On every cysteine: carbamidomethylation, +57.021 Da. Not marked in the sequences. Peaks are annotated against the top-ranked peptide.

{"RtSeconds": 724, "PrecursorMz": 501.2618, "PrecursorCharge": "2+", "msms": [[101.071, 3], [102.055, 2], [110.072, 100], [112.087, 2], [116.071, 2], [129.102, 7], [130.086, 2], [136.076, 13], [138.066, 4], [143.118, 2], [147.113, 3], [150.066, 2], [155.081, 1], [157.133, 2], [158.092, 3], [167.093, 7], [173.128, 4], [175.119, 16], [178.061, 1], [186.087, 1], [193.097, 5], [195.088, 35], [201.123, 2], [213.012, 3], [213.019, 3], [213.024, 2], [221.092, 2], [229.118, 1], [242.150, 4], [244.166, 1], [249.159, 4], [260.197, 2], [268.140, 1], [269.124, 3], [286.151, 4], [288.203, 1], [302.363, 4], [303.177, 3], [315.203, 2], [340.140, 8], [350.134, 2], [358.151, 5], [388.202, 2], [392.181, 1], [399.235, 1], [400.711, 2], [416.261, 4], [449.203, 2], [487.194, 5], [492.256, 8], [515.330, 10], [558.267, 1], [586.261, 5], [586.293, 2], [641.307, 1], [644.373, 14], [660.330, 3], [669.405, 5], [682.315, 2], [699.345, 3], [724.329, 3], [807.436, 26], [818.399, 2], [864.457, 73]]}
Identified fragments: 175.119 -> y1+, 303.177 -> y2+, 416.261 -> y3+, 515.330 -> y4+, 644.373 -> y5+, 807.436 -> y6+, 864.457 -> y7+, 195.088 -> b2+, 358.151 -> b3+, 487.194 -> b4+, 586.261 -> b5+, 699.345 -> b6+, 158.092 -> y1-NH3+, 286.151 -> y2-NH3+, 399.235 -> y3-NH3+, 340.140 -> b3-H2O+, 167.093 -> a2+, 558.267 -> a5+, 492.256 -> p-H2O++, 193.097 -> int(GY-CO), 201.123 -> int(EV-CO), 221.092 -> int(GY), 229.118 -> int(EV), 242.150 -> int(IQ), 350.134 -> int(GYE), 392.181 -> int(YEV), 449.203 -> int(GYEV), 101.071 -> imm. Q, 102.055 -> imm. E, 110.072 -> imm. H, 112.087 -> imm. R-NH3, 136.076 -> imm. Y
Shortlist:
- HGYEVIQR	0.99
Modified residues: none
Elemental formula: C44H68N14O13
Backbone bonds with an ion: 7 of 7
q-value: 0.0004
Observed mass: 1000.509 Da
Order not fixed by the main ion series: none

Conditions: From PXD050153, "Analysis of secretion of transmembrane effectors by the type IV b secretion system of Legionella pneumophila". Species: Legionella pneumophila. Enzymatic digestion was performed using trypsin. Run on Q Exactive, fragmented with HCD.